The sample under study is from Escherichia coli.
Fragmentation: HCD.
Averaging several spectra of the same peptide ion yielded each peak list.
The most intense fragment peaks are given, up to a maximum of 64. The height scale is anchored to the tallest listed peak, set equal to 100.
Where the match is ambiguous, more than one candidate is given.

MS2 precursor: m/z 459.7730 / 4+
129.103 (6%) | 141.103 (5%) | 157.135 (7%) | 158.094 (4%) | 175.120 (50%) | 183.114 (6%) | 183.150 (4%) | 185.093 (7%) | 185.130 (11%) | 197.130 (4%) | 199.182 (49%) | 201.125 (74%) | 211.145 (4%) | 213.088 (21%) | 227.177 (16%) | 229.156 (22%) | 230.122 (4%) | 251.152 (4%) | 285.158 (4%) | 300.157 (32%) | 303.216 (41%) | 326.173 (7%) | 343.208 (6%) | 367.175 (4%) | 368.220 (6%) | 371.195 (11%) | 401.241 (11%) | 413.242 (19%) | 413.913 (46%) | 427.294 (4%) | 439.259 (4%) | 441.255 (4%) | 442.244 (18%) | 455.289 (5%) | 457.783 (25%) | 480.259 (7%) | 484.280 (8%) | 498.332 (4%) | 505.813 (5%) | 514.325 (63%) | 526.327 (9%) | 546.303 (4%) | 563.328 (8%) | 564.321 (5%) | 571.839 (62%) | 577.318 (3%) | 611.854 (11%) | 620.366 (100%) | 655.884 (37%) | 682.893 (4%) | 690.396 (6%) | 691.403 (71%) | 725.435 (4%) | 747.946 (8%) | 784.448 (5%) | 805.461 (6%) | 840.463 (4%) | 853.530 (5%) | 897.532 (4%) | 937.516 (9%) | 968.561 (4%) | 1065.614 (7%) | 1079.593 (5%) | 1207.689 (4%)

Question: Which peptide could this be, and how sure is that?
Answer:
* LLDLAAPDIIVRNEKR, secure, 99%

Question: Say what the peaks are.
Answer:
y1: 175.120
y2: 303.216
y4: 546.303
y6^2: 401.241
y7^2: 457.783
y8^2: 514.325
y9^2: 571.839
y10^2: 620.366
y10^3: 413.913
y11^2: 655.884
y12^2: 691.403
y13^2: 747.946
y14^2: 805.461
b2: 227.177
b4: 455.289
b5: 526.327
y1-NH3: 158.094
y6-NH3: 784.448
y7-NH3: 897.532
y8-NH3^2: 505.813
y9-NH3^2: 563.328
y10-NH3^2: 611.854
y12-NH3^2: 682.893
a2: 199.182
a4: 427.294
a5: 498.332
LA-CO internal: 157.135
PD-CO internal: 185.093
LA internal: 185.130
PD internal: 213.088
DLA internal: 300.157
PDI internal: 326.173
DLAA internal: 371.195
LDLA internal: 413.242
PDII internal: 439.259